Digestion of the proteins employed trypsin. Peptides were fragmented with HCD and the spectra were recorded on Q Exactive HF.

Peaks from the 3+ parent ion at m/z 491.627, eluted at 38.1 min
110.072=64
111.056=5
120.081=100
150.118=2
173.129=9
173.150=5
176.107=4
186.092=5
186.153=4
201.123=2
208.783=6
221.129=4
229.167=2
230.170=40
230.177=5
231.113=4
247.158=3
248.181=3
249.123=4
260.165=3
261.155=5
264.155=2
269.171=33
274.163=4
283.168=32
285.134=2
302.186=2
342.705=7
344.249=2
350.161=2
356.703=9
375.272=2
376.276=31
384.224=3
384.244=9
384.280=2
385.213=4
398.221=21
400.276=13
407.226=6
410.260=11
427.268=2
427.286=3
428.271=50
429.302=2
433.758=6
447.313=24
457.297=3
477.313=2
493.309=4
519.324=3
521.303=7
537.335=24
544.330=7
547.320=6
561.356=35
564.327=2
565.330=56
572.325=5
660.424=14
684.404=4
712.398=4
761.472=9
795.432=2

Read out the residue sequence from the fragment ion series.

Neutral precursor mass: 1471.859 Da, from m/z 491.627 at charge 3+.

The y ladder begins at 19.018 (water plus a proton) and is read from the C-terminus:
y1 376.276: +357.258 = K(+229.16)
y2 447.313: +71.037 = A
y3 561.356: +114.043 = N
y4 660.424: +99.068 = V
y5 761.472: +101.048 = T
Delta mass, final y ion to intact peptide (MH+): 711.39 = an unresolved gap

Stepping through the b ions from the N-terminus, beginning from a proton (1.007):
b2 428.271: +427.264 = a gap that could be P + T, after taking off the terminal +229.16
b3 565.330: +137.059 = H
b4 712.398: +147.068 = F

Combined: <gap 427.264>HFTVNAK(tmt). These steps give only the mass of each gap.

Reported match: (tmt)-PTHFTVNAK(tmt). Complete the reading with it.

The gap of 427.264 is (tmt)-PT, calculated 427.263.
Whole peptide: calculated 1471.855 Da, measured 1471.859.

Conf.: secure
Peak labels: 376.276 y1 | 447.313 y2 | 561.356 y3 | 660.424 y4 | 761.472 y5 | 428.271 b2 | 565.330 b3 | 283.168 b3^2 | 712.398 b4 | 356.703 b4^2 | 407.226 b5^2 | 429.302 y2-18 | 544.330 y3-17 | 410.260 b2-18 | 547.320 b3-18 | 274.163 b3-18^2 | 795.432 b5-18 | 398.221 b5-18^2 | 400.276 a2 | 537.335 a3 | 684.404 a4 | 173.129 internal-TV-28 | 201.123 internal-TV | 221.129 internal-FT-28 | 231.113 internal-FT-18 | 249.123 internal-FT | 285.134 internal-HF | 110.072 immonium H | 120.081 immonium F | 230.170 intact tag